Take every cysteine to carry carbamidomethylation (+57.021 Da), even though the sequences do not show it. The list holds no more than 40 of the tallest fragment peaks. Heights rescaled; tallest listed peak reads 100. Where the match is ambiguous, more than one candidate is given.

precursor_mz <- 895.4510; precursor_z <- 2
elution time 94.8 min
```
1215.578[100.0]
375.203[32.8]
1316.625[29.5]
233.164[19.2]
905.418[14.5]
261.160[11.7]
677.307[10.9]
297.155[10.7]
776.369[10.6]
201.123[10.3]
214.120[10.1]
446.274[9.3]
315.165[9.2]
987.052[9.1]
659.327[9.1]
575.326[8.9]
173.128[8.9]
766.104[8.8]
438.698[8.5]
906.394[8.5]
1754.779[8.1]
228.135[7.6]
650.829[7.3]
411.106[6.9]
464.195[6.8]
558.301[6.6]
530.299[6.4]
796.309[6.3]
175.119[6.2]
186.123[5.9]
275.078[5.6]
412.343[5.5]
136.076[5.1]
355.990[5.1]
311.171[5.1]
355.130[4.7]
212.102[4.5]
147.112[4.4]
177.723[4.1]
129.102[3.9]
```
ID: FLNVTPNVEVNVECR, confident, 99%
Mods: only the fixed ones
Elemental formula: C77H124N22O25S
Monoisotopic mass: 1788.8829 Da
Explained intensity: 72%
Bond coverage: 9 of 14
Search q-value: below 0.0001
Taxon: Mus musculus
Measured neutral mass: 1788.887 Da
Order not shown by the fragments: F1-L2, P6-V8, N11-V12, E13-C14
Ions assigned:
m/z 173.128: int(VT-CO)
m/z 175.119: y1
m/z 186.123: int(NV-CO)
m/z 201.123: int(VT)
m/z 212.102: int(PN)
m/z 214.120: int(NV)
m/z 228.135: int(LN)
m/z 233.164: a2
m/z 261.160: b2
m/z 297.155: int(NVT-H2O)
m/z 311.171: int(PNV)
m/z 315.165: int(NVT)
m/z 375.203: b3
m/z 464.195: y3
m/z 558.301: b5-NH3
m/z 575.326: b5
m/z 677.307: y5
m/z 776.369: y6
m/z 905.418: y7
m/z 1215.578: y10
m/z 1316.625: y11

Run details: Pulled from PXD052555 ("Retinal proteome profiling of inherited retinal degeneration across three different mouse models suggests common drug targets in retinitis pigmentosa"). The sample originates from Mus musculus. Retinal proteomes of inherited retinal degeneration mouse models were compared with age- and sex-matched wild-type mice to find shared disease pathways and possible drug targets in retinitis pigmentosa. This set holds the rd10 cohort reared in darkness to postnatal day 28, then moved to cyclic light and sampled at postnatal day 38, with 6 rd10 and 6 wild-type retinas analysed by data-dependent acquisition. Sample conditions: material: retina; genotype: Pde6b rd10 homozygous; health: retinitis pigmentosa model; time: postnatal day 38; setting: dark rearing to postnatal day 28, then cyclic light rearing for 9 days; sex: male. Enzyme used for proteolysis: trypsin. The spectra come from Q Exactive, and fragmentation was by HCD.